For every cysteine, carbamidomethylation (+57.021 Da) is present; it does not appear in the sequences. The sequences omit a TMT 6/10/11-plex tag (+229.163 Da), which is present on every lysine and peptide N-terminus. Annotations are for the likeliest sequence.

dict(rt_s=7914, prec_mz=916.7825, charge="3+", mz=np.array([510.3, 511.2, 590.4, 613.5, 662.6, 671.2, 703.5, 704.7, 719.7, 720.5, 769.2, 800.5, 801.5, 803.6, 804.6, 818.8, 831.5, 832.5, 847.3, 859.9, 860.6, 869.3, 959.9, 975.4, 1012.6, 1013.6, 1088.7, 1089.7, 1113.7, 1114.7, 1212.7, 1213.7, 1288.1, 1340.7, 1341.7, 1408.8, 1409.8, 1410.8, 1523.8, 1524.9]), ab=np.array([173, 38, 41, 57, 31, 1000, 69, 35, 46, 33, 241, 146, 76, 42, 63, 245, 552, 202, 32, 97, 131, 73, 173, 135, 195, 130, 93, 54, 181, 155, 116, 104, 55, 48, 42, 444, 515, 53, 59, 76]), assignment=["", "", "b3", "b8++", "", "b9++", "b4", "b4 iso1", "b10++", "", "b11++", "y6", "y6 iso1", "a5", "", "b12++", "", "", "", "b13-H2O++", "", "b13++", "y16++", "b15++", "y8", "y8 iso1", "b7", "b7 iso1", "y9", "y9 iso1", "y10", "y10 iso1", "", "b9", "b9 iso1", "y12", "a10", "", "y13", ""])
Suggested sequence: CLSLQPCHDPVVTPDGYLYER
How sure: near certain
Next best: none found
PTMs: only the fixed ones; Mass error: +0.2 ppm; Matched intensity: 76%; Backbone bonds with an ion: 11 of 20; Protein match: Nitric oxide synthase-interacting protein (NOSIP, Q9Y314); Observed mass: 2747.326 Da; Order not fixed by the main ion series: C1-S3, P6-C7, P14-D15, G16-R21

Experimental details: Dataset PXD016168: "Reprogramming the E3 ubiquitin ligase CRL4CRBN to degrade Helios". Biological source: Homo sapiens. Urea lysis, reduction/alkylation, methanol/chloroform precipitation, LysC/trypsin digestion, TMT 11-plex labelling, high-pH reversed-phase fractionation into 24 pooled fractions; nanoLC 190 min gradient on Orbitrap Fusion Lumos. The proteins underwent trypsin digestion. Spectra were recorded on Orbitrap Fusion Lumos using CID fragmentation. Fragment m/z values are accurate only to about 0.5.